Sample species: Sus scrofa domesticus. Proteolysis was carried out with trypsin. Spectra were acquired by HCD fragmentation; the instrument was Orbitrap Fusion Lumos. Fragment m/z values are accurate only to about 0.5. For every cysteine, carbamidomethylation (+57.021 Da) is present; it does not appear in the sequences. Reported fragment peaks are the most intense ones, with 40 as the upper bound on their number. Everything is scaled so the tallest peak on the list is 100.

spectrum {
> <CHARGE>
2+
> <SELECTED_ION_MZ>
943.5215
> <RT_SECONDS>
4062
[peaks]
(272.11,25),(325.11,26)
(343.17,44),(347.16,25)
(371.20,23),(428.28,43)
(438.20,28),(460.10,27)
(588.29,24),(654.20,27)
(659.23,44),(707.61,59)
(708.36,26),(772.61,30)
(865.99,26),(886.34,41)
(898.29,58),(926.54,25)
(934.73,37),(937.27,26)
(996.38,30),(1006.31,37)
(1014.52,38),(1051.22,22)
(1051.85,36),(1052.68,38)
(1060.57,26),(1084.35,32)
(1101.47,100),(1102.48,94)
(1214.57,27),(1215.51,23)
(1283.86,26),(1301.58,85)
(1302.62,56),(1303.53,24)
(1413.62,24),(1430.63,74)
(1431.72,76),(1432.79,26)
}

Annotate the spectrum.
272.11 [b3], 325.11 [b4-H2O], 343.17 [b4], 347.16 [y3], 438.20 [b5-H2O], 460.10 [y4], 588.29 [y5], 654.20 [b7-H2O], 659.23 [y6], 772.61 [y14 2+], 886.34 [y8], 934.73 [precursor-H2O 2+], 996.38 [y9-H2O], 1014.52 [y9], 1101.47 [y10], 1214.57 [y11], 1215.51 [y11 isotope], 1301.58 [y12], 1302.62 [y12 isotope], 1413.62 [y13-NH3], 1430.63 [y13], 1431.72 [y13 isotope]

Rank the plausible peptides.
- TLGALESLSQNLAQLTAR, probability 0.99

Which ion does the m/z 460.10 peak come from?
The ion observed at m/z 460.10 is y4. It represents the last 4 residues (LTAR), charge 1+.